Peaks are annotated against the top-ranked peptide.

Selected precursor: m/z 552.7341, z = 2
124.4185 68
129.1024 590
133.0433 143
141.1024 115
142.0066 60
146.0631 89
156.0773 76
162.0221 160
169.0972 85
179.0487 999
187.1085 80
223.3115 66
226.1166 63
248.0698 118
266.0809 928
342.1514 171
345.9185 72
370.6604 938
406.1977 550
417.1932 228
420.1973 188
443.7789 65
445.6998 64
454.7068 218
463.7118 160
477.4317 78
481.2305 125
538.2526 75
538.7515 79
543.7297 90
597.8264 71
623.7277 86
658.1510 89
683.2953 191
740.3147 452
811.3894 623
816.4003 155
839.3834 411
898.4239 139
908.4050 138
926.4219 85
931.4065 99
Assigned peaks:
m/z 179.05: y1 +C[Carbamidomethyl]
m/z 266.08: y2 +S
m/z 931.41: y8
m/z 417.19: b3 +[Acetyl]-MSR
m/z 683.30: b5 +HE
m/z 342.15: b5 2+
m/z 740.31: b6 +G
m/z 370.66: b6 2+
m/z 839.38: b7 +V
m/z 420.20: b7 2+
m/z 926.42: b8 +S
m/z 463.71: b8 2+
m/z 248.07: y2-H2O
m/z 908.41: b8-H2O
m/z 454.71: b8-H2O 2+
m/z 146.06: a1
m/z 811.39: a7
m/z 898.42: a8
m/z 543.73: precursor-H2O 2+
m/z 169.10: int. VS-H2O
m/z 187.11: int. VS
m/z 133.04: immonium C(cam)
Proposed sequence: [Acetyl]-MSRHEGVSC[Carbamidomethyl]
Match probability: 99%
Elemental formula: C42H69N15O16S2 | Mass error: +4.4 ppm | Backbone bonds with an ion: 6 of 8 | Neutral mass: 1103.454 Da

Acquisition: The peptides come from proteins digested with Asp-N. Acquisition: HCD on Orbitrap Exploris 480.